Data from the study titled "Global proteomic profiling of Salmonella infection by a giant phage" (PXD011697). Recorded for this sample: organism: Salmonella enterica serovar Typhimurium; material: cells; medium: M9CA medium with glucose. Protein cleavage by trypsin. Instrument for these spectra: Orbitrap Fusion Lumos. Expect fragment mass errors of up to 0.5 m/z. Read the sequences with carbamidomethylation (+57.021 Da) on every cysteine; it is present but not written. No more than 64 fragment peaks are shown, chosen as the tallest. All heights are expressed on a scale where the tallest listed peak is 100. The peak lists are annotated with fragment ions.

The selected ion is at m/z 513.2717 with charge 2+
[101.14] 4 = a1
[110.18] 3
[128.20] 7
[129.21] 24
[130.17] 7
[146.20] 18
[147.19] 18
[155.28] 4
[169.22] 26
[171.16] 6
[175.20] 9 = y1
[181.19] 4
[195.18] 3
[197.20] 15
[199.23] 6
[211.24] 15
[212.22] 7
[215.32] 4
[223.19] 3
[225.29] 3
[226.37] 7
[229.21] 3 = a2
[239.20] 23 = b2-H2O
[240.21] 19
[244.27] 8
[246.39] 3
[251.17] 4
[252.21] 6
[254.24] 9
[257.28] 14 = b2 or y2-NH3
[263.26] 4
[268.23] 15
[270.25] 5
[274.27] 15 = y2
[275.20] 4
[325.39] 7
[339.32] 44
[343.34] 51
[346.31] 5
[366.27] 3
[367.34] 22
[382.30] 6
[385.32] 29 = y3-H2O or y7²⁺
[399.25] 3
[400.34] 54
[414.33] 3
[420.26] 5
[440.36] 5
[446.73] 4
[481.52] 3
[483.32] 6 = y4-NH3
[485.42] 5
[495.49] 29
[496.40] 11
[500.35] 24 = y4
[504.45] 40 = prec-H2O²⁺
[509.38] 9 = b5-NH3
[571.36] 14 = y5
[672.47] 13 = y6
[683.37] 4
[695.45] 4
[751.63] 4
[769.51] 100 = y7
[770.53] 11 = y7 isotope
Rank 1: QQPTAPEVR 0.99
Formula: C43H72N14O15
Precursor mass error: -1.3 ppm
Explained intensity: 37%
Bonds covered: 6 of 8
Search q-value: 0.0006
Residues whose order the peaks leave open: P6-E7